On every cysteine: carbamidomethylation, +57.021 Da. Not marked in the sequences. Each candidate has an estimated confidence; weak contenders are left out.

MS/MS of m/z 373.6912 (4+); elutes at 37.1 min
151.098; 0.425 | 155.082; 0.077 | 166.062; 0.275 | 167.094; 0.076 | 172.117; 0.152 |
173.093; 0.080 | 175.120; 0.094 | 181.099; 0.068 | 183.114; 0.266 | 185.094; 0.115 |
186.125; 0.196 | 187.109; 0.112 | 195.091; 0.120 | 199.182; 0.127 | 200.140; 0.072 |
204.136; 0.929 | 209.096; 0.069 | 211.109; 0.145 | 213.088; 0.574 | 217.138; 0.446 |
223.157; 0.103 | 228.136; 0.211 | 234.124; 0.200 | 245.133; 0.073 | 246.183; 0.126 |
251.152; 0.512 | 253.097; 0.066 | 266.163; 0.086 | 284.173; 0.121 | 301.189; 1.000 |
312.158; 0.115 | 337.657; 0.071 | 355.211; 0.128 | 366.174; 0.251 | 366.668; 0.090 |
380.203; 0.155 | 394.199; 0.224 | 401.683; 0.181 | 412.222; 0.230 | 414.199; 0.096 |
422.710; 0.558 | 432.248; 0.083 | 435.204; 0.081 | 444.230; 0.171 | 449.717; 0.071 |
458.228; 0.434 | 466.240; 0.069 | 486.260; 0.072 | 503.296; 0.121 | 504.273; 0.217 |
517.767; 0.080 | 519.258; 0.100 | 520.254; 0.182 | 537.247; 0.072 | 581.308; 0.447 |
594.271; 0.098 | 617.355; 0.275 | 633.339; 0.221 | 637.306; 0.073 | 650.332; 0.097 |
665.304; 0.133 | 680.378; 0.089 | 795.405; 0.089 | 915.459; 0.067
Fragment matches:
204.14  y2 +GK
301.19  y3 +P
151.10  y3^2
251.15  b2 +IH
650.33  b6
394.20  b7^2 +H
422.71  b8^2 +G
458.23  b9^2 +A
186.13  y2-H2O
187.11  y2-NH3
412.22  y4-H2O
414.20  b8-NH3^2
449.72  b9-NH3^2
223.16  a2
155.08  int PG
167.09  int GH-CO
195.09  int GH
200.14  int QV-CO
228.14  int QV
253.10  int HD
Plausible peptides:
1. IHDQVGHGAFEPGK [firm, 99%]
Monoisotopic mass: 1490.7266 Da
Mass error: +6.1 ppm
Intensity explained: 45%
Cleavages seen: 7 of 13
Protein match: Egg-specific protein (693022, Q17219)
Protein positions: 381-394
Organism: Bombyx mori
Specificity: one end was not made by the enzyme

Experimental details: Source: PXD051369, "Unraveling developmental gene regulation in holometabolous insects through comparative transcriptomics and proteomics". Taxon: Bombyx mori. Sample details: material: whole animal; time: egg, freshly laid (white); stage: egg. enzyme=trypsin. MS/MS on Orbitrap Exploris 480, fragmentation by HCD.